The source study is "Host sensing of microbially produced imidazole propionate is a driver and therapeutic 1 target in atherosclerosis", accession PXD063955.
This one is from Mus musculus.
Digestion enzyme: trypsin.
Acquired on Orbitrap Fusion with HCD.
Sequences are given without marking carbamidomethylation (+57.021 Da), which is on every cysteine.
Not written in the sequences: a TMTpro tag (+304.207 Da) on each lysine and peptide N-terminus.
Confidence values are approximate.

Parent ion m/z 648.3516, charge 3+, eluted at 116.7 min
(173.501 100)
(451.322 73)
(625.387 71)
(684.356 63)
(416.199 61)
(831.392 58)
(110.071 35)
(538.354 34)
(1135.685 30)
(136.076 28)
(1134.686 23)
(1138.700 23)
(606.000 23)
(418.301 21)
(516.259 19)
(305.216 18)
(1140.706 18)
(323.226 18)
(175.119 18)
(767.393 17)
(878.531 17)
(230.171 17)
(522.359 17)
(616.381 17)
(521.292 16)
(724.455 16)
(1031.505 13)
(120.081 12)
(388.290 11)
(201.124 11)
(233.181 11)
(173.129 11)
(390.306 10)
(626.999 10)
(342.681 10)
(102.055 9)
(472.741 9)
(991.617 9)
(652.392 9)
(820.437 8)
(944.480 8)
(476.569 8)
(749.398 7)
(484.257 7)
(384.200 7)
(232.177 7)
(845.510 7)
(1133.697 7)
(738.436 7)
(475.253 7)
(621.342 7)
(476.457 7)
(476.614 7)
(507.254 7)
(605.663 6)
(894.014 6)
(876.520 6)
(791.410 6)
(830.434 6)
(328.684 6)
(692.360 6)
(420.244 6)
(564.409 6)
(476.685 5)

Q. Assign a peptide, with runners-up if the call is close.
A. DTYM(ox)LSSTVSSK
Posterior probability: 99%

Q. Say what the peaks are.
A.
m/z 451.322: y1
m/z 538.354: y2
m/z 625.387: y3
m/z 724.455: y4
m/z 420.244: b1
m/z 521.292: b2
m/z 684.356: b3
m/z 831.392: b4
m/z 944.480: b5
m/z 1031.505: b6
m/z 621.342: y9-H2O 2+
m/z 767.393: b4-CH4SO
m/z 136.076: immonium Y
m/z 305.216: cleaved tag

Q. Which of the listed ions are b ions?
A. b1, b2, b3, b4, b5 and b6.

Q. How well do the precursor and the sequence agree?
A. Expected m/z 648.3478; deviation +5.9 ppm.